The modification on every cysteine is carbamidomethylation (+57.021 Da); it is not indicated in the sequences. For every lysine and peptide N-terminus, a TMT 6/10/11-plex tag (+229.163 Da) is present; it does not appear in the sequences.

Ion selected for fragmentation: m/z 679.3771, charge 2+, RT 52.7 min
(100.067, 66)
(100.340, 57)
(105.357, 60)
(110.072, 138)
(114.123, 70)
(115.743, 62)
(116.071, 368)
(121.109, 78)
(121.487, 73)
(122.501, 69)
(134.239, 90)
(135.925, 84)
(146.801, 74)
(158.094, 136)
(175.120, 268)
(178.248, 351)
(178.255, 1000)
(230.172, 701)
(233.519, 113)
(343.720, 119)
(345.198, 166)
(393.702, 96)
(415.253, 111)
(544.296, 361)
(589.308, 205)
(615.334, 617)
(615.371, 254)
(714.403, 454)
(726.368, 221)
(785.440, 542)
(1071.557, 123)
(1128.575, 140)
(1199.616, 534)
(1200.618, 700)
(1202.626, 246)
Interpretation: GGAEAVAVNGQR (99%)
Formula: C53[13C]4H97N18[15N]O19
Explained intensity: 38%
Backbone bonds with an ion: 7 of 11
Source protein: DUF881 domain-containing protein (Dhaf_0147, B8FZD2)
Protein positions: 137-148
Specificity: one end was not made by the enzyme
Residues the ladder does not order: G2-A3, V8-Q11
Ions assigned: 158.094 y1-NH3; 175.120 y1; 230.172 tag ion; 415.253 b3; 544.296 b4; 615.334 b5; 714.403 b6; 785.440 b7; 1071.557 y11

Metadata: In terms of species, the sample is from Desulfitobacterium hafniense DCB-2. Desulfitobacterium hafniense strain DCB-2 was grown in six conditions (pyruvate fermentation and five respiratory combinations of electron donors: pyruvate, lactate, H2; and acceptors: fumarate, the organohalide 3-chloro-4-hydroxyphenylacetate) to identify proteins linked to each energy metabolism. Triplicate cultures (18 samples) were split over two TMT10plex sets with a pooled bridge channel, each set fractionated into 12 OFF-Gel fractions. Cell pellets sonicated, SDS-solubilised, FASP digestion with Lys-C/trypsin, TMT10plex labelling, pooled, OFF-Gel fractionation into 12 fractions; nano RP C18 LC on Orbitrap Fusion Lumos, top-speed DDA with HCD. Conditions of this sample: strain: DCB-2; material: cells; extract: OFF-Gel peptide fraction; fraction: 07. The digest was prepared with trypsin. Mass spectrometer: Orbitrap Fusion Lumos. Fragmentation method: HCD.